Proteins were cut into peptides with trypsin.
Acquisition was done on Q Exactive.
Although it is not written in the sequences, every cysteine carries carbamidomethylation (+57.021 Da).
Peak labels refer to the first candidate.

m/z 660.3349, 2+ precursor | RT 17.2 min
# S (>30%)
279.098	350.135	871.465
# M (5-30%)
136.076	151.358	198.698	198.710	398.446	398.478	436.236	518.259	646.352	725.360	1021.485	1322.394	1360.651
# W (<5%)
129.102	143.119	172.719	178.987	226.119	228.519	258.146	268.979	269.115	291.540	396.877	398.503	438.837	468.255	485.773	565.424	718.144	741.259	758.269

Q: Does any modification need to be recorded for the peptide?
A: No modification to report.

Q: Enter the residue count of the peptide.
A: Length: 11 residues.

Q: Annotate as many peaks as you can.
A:
y4: 518.26
y5: 646.35
y7: 871.47
y7 2+: 436.24
y8 2+: 485.77
b2: 279.10
b3: 350.14
y1-H2O: 129.10
y2-NH3: 258.15
int PQ: 226.12
int PQKN: 468.26
int PQKNEQ: 725.36
Y immonium: 136.08

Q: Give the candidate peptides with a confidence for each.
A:
* YDAVPQKNEQK (0.99)